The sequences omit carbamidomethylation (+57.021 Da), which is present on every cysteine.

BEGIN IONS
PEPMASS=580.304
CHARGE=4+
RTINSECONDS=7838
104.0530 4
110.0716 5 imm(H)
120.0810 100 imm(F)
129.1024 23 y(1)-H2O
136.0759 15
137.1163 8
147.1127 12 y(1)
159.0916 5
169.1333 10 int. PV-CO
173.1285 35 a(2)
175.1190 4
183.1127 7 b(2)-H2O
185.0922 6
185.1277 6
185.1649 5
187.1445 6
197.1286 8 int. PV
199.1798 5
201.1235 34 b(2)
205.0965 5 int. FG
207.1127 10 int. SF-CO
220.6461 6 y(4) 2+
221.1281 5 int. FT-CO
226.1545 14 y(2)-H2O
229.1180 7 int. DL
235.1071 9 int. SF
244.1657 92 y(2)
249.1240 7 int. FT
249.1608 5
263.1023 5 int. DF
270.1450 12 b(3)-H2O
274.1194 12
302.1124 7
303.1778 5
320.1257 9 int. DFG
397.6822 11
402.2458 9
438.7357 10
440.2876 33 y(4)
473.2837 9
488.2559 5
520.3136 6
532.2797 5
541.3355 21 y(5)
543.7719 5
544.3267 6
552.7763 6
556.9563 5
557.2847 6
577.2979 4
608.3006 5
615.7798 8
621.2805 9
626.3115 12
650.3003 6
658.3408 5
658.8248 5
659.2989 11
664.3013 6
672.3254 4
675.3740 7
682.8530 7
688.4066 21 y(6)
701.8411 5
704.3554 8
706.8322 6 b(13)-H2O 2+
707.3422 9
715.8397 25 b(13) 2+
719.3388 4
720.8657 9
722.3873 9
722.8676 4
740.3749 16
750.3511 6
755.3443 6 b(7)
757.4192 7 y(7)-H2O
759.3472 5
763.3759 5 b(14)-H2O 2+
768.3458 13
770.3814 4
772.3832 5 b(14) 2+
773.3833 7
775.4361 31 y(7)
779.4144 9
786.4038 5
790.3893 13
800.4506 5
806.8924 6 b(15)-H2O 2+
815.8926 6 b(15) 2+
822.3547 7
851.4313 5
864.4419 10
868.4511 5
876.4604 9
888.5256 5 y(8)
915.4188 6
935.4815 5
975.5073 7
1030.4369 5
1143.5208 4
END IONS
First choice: LSSLGCHLKDFGDLSFTPVPK - 0.99
Modified residues: only the fixed ones; Theoretical neutral mass: 2317.1777 Da; Intensity explained: 56%; Backbone bonds with an ion: 9 of 20; Protein: Arginase-2, mitochondrial (ARG2, P78540); Residues: 58-78; Precursor neutral mass: 2317.187 Da; Order taken from the database: L1-S2, S3-H7, L8-D13, P18-V19

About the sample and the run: The material is from Homo sapiens. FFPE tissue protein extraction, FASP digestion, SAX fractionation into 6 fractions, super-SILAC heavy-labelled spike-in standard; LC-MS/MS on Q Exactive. Sample details: material: prostate tissue, FFPE radical prostatectomy; extract: whole cell protein extract, FASP digest; method: super-SILAC spike-in, SAX fractionation, Q Exactive. The peptides come from proteins digested with trypsin. Precursors were fragmented using HCD.